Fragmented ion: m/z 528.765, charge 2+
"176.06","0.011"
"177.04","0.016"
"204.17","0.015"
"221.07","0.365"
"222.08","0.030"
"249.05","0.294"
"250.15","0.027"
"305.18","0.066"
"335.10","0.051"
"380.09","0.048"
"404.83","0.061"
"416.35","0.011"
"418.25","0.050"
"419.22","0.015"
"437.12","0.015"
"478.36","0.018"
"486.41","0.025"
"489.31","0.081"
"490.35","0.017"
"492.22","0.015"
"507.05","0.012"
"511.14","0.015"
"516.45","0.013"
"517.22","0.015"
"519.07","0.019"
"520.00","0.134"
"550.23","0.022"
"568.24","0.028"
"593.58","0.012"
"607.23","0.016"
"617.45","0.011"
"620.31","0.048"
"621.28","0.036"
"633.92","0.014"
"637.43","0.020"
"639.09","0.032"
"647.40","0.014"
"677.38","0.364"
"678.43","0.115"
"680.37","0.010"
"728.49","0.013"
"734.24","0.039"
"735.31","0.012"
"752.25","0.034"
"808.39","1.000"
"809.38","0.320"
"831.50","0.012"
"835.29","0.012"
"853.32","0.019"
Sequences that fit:
- TFMGMALTGK | 99%
Modifications: none; Monoisotopic mass: 1055.5144 Da; Bonds covered: 6 of 9; Stretches of unproven order: T1-F2, T8-K10
Peak identities:
305.18,y3
418.25,y4
489.31,y5
620.31,y6
677.38,y7
808.39,y8
404.83,y8^2
249.05,b2
380.09,b3
568.24,b5
752.25,b7
550.23,b5-H2O
734.24,b7-H2O
221.07,a2
520.00,precursor-H2O^2
490.35,y5 13C
678.43,y7 13C
735.31,b7-H2O 13C
809.38,y8 13C

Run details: Proteolysis: trypsin. Spectra were acquired by CID fragmentation; the instrument was LTQ Orbitrap. Fragment masses are of low resolution, good to about 0.5 m/z.